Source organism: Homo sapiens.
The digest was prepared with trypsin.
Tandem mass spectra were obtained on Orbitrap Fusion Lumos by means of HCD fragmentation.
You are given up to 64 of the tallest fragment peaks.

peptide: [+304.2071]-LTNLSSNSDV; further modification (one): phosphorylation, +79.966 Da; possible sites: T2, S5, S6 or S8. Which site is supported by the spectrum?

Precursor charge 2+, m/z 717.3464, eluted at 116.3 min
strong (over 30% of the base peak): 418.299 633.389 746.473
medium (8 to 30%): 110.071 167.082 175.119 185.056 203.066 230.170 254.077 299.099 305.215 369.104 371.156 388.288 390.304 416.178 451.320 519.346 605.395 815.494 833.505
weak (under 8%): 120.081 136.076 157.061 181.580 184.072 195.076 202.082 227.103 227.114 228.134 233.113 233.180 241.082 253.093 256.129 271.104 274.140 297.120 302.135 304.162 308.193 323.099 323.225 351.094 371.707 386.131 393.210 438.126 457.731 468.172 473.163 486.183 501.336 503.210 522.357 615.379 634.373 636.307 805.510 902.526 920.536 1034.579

The modification resides on S8; written in full, [+304.2071]-LTNLSSNS[+79.9663]DV. Judged by b6 at 920.536 and b7 at 1034.579, the fit is to S8 and not to S6. Ion evidence (b5 at 833.505, b6 at 920.536 and b7 at 1034.579) fits S8, not S5. The fragment evidence, b2 at 519.346, b3 at 633.389 and b4 at 746.473, agrees with S8 but not with T2.

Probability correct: 99%
Labelled peaks: 184.072 internal-SN-18; 202.082 internal-SN; 228.134 internal-NL; 233.113 y2; 302.135 y3-98; 305.215 intact tag; 390.304 a1; 416.178 y4-98; 418.299 b1; 501.336 b2-18; 503.210 y5-98; 519.346 b2; 605.395 a3; 615.379 b3-18; 633.389 b3; 746.473 b4; 805.510 a5; 815.494 b5-18; 833.505 b5; 902.526 b6-18; 920.536 b6; 1034.579 b7